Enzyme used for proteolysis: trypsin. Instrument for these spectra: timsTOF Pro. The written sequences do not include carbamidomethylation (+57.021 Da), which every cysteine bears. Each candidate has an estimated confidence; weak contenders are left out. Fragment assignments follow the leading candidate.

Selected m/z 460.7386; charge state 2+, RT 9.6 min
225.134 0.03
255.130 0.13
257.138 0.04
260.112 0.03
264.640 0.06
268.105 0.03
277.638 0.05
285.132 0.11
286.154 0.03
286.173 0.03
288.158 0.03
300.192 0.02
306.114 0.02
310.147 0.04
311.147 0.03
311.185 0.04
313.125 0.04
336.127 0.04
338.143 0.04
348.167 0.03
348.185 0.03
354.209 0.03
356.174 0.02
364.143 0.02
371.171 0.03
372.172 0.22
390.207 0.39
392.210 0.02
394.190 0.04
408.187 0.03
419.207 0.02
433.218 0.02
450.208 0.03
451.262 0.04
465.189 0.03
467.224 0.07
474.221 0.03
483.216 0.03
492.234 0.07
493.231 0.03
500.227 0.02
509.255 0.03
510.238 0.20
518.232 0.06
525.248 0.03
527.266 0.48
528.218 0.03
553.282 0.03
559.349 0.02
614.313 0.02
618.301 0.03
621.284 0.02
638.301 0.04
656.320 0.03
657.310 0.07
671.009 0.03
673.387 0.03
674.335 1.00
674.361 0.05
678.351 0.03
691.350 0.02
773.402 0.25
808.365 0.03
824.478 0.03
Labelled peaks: 390.21 y3; 527.27 y4; 674.34 y5; 773.40 y6; 618.30 b5; 509.26 y4-H2O; 510.24 y4-NH3; 255.13 y4-H2O++; 656.32 y5-H2O; 657.31 y5-NH3; 257.14 internal FH-CO; 285.13 internal FH; 500.23 internal FHSQ
Leading candidate: FVFHSQR
ID confidence: 99%
Modified residues: none
Monoisotopic mass: 919.4664 Da
Error: -4.1 ppm
Cleavages seen: 5 of 6